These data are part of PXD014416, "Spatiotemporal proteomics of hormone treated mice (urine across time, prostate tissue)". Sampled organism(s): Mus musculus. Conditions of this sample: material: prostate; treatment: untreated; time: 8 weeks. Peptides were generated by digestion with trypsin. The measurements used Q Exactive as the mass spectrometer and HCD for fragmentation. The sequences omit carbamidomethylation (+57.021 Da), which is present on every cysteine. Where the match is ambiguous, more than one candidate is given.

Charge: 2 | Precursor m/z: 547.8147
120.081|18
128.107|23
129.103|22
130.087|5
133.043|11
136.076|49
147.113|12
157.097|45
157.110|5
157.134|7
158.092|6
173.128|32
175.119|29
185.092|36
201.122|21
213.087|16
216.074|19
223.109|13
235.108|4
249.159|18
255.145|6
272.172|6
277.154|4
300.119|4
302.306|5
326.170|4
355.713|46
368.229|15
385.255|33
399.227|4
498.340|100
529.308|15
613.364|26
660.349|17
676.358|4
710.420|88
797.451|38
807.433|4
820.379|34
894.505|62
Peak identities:
int PS-CO 157.10
y1-H2O 157.11
y1-NH3 158.09
a2 173.13
y1 175.12
int PS 185.09
b2 201.12
int PD 213.09
int SPD 300.12
int PDL 326.17
y6++ 355.71
y3-NH3 368.23
y3 385.26
y7++ 399.23
y4 498.34
y5 613.36
y6 710.42
y7 797.45
b8 807.43
y8 894.51
Proposed sequence: VTPSPDLPLR
Posterior probability: 99%
Elemental formula: C49H83N13O15
Calculated monoisotopic mass: 1093.6132 Da
Mass error: +1.5 ppm
Intensity explained: 68%
Bonds covered: 8 of 9